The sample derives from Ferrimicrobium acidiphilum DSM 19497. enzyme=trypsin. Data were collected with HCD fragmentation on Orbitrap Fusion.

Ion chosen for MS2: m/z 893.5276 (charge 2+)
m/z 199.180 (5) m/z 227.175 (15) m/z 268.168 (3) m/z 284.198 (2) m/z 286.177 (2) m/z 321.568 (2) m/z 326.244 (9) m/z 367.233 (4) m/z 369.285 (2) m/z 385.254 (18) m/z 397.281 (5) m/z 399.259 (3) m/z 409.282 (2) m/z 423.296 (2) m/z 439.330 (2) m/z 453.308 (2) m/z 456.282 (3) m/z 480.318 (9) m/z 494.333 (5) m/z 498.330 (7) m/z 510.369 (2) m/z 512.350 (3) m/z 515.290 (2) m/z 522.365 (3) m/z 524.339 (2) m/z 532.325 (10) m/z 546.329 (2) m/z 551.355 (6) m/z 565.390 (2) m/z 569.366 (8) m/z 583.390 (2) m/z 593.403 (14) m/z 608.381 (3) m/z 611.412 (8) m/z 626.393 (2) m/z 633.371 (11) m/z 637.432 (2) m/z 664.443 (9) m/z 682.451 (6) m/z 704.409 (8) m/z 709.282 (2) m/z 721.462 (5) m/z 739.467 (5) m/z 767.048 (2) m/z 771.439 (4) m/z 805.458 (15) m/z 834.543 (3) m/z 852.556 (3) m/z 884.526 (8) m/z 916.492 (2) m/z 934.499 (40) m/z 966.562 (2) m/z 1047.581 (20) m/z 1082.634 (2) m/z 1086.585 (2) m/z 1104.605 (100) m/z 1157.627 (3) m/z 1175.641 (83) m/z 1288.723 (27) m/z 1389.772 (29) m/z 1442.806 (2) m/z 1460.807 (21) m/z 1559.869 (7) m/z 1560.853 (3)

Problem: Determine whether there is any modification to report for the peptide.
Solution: Nope.

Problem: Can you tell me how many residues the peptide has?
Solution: It has 17 residues.

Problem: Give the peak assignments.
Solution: 385.254 is y3 | 532.325 is y4 | 633.371 is y5 | 704.409 is y6 | 805.458 is y7 | 934.499 is y8 | 1047.581 is y9 | 1104.605 is y10 | 1175.641 is y11 | 1288.723 is y12 | 1389.772 is y13 | 1460.807 is y14 | 1559.869 is y15 | 227.175 is b2 | 326.244 is b3 | 397.281 is b4 | 498.330 is b5 | 611.412 is b6 | 682.451 is b7 | 739.467 is b8 | 852.556 is b9 | 1082.634 is b11 | 916.492 is y8-H2O | 1086.585 is y10-H2O | 1157.627 is y11-H2O | 1442.806 is y14-H2O | 771.439 is y15-H2O^2 | 480.318 is b5-H2O | 593.403 is b6-H2O | 664.443 is b7-H2O | 721.462 is b8-H2O | 834.543 is b9-H2O | 199.180 is a2 | 369.285 is a4 | 884.526 is prec-H2O^2 | 268.168 is internal ATL-H2O | 284.198 is internal LVA | 286.177 is internal ATL

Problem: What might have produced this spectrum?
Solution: LLVATLAGIETATFPLR
ID confidence: very strong, 99%

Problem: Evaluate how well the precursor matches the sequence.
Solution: That is an error of +0.4 ppm, since the calculated m/z is 893.5273.